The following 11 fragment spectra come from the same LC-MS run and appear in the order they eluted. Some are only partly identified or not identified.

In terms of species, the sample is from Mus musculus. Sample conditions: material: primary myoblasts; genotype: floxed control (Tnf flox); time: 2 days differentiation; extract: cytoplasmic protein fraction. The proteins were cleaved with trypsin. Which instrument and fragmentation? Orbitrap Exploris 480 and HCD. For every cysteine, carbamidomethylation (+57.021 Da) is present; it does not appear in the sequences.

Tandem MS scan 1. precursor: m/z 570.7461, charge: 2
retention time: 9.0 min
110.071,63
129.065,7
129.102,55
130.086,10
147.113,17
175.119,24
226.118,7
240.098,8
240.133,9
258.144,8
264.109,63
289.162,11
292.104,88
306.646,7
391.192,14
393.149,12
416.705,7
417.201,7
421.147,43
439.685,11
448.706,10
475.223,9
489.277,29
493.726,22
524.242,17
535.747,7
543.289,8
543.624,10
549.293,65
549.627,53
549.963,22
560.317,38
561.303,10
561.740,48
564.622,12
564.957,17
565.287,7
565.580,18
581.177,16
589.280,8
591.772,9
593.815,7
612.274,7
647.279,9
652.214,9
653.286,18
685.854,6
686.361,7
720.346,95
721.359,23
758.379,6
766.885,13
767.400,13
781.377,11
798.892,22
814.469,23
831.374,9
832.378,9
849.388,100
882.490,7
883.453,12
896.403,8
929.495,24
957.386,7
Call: no confident match
Measured neutral mass: 1139.478 Da

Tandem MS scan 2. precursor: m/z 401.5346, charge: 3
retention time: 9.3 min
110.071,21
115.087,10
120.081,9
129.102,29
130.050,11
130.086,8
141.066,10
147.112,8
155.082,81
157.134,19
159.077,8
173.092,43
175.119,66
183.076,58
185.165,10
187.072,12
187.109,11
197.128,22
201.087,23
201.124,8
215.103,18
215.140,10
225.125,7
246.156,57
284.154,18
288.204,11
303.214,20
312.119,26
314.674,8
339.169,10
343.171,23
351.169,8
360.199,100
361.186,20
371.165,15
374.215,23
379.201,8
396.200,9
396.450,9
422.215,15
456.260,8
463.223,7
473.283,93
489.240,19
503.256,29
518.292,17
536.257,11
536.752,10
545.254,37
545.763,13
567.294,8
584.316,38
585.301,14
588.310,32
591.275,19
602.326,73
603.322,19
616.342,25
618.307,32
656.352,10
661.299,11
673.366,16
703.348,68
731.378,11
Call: unassigned
Measured neutral mass: 1201.582 Da

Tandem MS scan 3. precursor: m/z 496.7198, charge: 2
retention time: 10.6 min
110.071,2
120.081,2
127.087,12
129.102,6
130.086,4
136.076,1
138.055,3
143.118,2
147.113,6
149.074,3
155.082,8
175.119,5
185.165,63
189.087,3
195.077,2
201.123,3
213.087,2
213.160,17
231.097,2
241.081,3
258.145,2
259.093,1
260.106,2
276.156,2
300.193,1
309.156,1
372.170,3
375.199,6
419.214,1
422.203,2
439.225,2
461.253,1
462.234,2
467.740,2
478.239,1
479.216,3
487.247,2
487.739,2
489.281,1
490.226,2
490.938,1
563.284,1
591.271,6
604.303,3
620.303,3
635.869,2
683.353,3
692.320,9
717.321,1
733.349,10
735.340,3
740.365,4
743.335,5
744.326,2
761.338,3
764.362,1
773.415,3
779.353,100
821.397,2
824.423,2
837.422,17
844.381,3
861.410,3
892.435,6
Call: EENGTWEK
Match probability: 0.90
Other contenders: -
Modified residues: none
Molecular formula: C42H61N11O17
Intensity explained: 9%
Measured neutral mass: 991.425 Da
Order taken from the database: none
Assigned peaks:
110.071,2 n/a
120.081,2 n/a
127.087,12 n/a
129.102,6 y1-H2O
130.086,4 y1-NH3
136.076,1 n/a
138.055,3 n/a
143.118,2 n/a
147.113,6 y1
149.074,3 n/a
155.082,8 n/a
175.119,5 n/a
185.165,63 n/a
189.087,3 n/a
195.077,2 n/a
201.123,3 n/a
213.087,2 n/a
213.160,17 n/a
231.097,2 a2
241.081,3 b2-H2O
258.145,2 y2-H2O
259.093,1 b2
260.106,2 n/a
276.156,2 y2
300.193,1 n/a
309.156,1 n/a
372.170,3 n/a
375.199,6 n/a
419.214,1 n/a
422.203,2 n/a
439.225,2 n/a
461.253,1 n/a
462.234,2 y3
467.740,2 n/a
478.239,1 n/a
479.216,3 n/a
487.247,2 n/a
487.739,2 n/a
489.281,1 n/a
490.226,2 n/a
490.938,1 n/a
563.284,1 y4
591.271,6 n/a
604.303,3 n/a
620.303,3 y5
635.869,2 n/a
683.353,3 n/a
692.320,9 n/a
717.321,1 y6-NH3
733.349,10 n/a
735.340,3 n/a
740.365,4 n/a
743.335,5 n/a
744.326,2 n/a
761.338,3 n/a
764.362,1 n/a
773.415,3 n/a
779.353,100 n/a
821.397,2 n/a
824.423,2 n/a
837.422,17 n/a
844.381,3 n/a
861.410,3 n/a
892.435,6 n/a

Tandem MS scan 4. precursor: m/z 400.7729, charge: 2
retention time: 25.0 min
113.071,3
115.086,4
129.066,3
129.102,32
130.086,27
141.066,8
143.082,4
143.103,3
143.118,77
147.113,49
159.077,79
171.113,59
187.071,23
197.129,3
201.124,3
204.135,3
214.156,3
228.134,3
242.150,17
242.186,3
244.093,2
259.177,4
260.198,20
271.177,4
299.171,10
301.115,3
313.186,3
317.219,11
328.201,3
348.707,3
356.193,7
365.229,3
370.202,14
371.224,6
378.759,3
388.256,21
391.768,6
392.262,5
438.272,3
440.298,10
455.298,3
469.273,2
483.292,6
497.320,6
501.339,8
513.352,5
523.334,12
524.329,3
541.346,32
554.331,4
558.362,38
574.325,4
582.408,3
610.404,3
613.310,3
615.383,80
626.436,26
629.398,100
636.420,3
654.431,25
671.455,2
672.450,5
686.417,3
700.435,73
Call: no peptide assigned
Measured neutral mass: 799.531 Da
A peptide near this m/z would explain some peaks: DAGGIAGLK, 2+, precursor 401.23. Ions: y1 147.113, b2 187.071, b3 244.093, y2 260.198, b4 301.115, y3 317.219, y4 388.256, y5 501.339, y6 558.362, y7 615.383, y8 686.417

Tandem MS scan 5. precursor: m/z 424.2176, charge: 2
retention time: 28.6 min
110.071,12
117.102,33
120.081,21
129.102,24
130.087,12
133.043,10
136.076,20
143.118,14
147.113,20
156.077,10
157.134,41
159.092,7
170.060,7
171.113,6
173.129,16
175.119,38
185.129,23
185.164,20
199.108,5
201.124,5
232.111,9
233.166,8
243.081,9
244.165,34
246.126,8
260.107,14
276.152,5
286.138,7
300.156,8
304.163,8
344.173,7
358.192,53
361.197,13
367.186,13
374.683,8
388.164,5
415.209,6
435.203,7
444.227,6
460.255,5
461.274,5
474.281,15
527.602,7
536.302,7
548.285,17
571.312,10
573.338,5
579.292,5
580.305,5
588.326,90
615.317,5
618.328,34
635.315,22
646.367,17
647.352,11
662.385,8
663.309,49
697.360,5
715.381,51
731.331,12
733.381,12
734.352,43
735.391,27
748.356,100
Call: LADLMER
Match probability: 0.90
Other contenders: -
Modified residues: none
Molecular formula: C35H62N10O12S
Intensity explained: 21%
Measured neutral mass: 846.421 Da
Order taken from the database: none
Assigned peaks:
110.071,12 n/a
117.102,33 n/a
120.081,21 n/a
129.102,24 n/a
130.087,12 n/a
133.043,10 n/a
136.076,20 n/a
143.118,14 n/a
147.113,20 n/a
156.077,10 n/a
157.134,41 a2
159.092,7 n/a
170.060,7 n/a
171.113,6 n/a
173.129,16 n/a
175.119,38 y1
185.129,23 b2
185.164,20 n/a
199.108,5 n/a
201.124,5 n/a
232.111,9 n/a
233.166,8 n/a
243.081,9 n/a
244.165,34 n/a
246.126,8 n/a
260.107,14 n/a
276.152,5 n/a
286.138,7 n/a
300.156,8 b3
304.163,8 y2
344.173,7 n/a
358.192,53 n/a
361.197,13 n/a
367.186,13 n/a
374.683,8 n/a
388.164,5 n/a
415.209,6 n/a
435.203,7 y3
444.227,6 n/a
460.255,5 n/a
461.274,5 n/a
474.281,15 n/a
527.602,7 n/a
536.302,7 n/a
548.285,17 y4
571.312,10 n/a
573.338,5 n/a
579.292,5 n/a
580.305,5 n/a
588.326,90 n/a
615.317,5 n/a
618.328,34 n/a
635.315,22 n/a
646.367,17 n/a
647.352,11 n/a
662.385,8 n/a
663.309,49 y5
697.360,5 n/a
715.381,51 n/a
731.331,12 n/a
733.381,12 n/a
734.352,43 y6
735.391,27 n/a
748.356,100 n/a

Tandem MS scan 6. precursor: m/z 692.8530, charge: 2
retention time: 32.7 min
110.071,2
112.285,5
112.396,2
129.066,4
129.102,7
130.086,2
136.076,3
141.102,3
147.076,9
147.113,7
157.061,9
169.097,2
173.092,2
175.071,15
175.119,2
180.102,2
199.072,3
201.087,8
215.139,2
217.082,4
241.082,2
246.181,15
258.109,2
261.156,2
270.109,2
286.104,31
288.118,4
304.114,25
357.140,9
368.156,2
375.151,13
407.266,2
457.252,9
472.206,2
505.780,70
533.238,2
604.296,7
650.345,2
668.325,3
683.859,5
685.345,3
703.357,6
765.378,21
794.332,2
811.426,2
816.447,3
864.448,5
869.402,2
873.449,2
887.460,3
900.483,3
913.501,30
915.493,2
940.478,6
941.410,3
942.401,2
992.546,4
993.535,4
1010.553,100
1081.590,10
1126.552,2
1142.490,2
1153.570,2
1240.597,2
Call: none found
Measured neutral mass: 1383.691 Da

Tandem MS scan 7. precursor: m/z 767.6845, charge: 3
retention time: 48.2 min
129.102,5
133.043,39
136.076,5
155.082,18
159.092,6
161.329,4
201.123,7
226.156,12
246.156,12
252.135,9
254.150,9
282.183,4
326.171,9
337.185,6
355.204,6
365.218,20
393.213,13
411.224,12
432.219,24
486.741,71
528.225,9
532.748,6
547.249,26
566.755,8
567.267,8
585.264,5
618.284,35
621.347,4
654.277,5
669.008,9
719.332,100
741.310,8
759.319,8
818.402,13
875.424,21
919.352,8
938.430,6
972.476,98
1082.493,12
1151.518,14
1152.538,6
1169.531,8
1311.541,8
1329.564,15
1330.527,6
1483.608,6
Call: unidentified
Measured neutral mass: 2300.032 Da

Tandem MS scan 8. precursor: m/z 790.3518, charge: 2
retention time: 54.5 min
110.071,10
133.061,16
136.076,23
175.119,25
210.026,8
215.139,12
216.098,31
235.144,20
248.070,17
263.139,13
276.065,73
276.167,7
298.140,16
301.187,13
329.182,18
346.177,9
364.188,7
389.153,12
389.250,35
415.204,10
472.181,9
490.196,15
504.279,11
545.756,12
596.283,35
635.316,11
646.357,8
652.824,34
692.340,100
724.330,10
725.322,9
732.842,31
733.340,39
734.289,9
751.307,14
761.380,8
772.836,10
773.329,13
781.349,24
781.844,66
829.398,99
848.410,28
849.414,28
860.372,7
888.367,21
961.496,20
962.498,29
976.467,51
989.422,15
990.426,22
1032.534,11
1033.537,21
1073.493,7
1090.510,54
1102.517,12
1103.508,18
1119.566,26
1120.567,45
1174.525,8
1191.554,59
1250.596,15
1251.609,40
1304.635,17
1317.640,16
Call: unidentified
Measured neutral mass: 1578.689 Da

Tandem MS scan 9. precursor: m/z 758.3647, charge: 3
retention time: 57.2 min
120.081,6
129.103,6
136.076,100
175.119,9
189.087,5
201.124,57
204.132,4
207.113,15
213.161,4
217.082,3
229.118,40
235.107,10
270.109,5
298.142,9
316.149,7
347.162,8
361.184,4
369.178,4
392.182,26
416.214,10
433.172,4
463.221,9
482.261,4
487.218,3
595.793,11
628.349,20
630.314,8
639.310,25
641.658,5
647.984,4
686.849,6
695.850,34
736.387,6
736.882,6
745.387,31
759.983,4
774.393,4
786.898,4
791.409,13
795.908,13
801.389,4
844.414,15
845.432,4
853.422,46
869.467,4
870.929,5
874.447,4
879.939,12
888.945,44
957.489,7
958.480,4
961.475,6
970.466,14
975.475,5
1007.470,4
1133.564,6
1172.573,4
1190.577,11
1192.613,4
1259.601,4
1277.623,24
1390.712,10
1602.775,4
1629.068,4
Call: none found
Measured neutral mass: 2272.072 Da

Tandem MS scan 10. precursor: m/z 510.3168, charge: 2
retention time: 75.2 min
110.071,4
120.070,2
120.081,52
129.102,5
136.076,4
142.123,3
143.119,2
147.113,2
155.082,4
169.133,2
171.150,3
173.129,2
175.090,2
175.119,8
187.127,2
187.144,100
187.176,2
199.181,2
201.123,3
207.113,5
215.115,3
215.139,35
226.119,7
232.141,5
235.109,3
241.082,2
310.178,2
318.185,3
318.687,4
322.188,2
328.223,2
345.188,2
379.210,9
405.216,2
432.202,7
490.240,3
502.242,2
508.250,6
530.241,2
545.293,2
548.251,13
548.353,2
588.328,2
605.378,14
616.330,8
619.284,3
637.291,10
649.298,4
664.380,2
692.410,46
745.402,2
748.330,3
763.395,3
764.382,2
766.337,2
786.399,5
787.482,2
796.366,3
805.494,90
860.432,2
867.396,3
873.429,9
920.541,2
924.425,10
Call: TILSGFIIR
Match probability: 0.75
Other contenders: -
Measured neutral mass: 1018.619 Da
Assigned peaks:
110.071,4 n/a
120.070,2 n/a
120.081,52 imm F
129.102,5 n/a
136.076,4 n/a
142.123,3 n/a
143.119,2 n/a
147.113,2 n/a
155.082,4 n/a
169.133,2 n/a
171.150,3 n/a
173.129,2 internal-LS-CO
175.090,2 n/a
175.119,8 y1
187.127,2 n/a
187.144,100 a2
187.176,2 n/a
199.181,2 n/a
201.123,3 internal-LS
207.113,5 n/a
215.115,3 n/a
215.139,35 b2
226.119,7 n/a
232.141,5 n/a
235.109,3 n/a
241.082,2 n/a
310.178,2 n/a
318.185,3 n/a
318.687,4 n/a
322.188,2 n/a
328.223,2 b3
345.188,2 n/a
379.210,9 n/a
405.216,2 internal-LSGF
432.202,7 n/a
490.240,3 n/a
502.242,2 n/a
508.250,6 n/a
530.241,2 n/a
545.293,2 n/a
548.251,13 n/a
548.353,2 y4
588.328,2 n/a
605.378,14 y5
616.330,8 n/a
619.284,3 n/a
637.291,10 n/a
649.298,4 n/a
664.380,2 n/a
692.410,46 y6
745.402,2 n/a
748.330,3 n/a
763.395,3 n/a
764.382,2 n/a
766.337,2 n/a
786.399,5 n/a
787.482,2 y7-H2O
796.366,3 n/a
805.494,90 y7
860.432,2 n/a
867.396,3 n/a
873.429,9 n/a
920.541,2 n/a
924.425,10 n/a

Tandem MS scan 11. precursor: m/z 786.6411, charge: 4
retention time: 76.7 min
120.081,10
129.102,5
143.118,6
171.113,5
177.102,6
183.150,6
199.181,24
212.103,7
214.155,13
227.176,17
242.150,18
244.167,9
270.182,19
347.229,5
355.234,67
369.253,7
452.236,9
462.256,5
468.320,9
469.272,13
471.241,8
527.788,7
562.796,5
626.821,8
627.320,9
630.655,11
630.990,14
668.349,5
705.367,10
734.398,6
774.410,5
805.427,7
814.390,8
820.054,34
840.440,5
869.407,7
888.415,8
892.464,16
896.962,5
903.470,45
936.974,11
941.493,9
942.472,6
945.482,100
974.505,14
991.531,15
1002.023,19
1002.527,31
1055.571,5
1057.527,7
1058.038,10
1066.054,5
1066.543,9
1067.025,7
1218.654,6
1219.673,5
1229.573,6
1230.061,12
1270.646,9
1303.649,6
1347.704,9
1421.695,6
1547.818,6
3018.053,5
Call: unidentified
Measured neutral mass: 3142.535 Da
A peptide near this m/z would explain some peaks: LLQLPNMTVENIVSAHQPQPK, 3+, precursor 786.43. Ions: b2 227.176, y2 244.167, b3 355.234, b4 468.320, y6 734.398, y7 805.427, y8 892.464, y9 991.531, y11 1218.654, y12 1347.704, y14 1547.818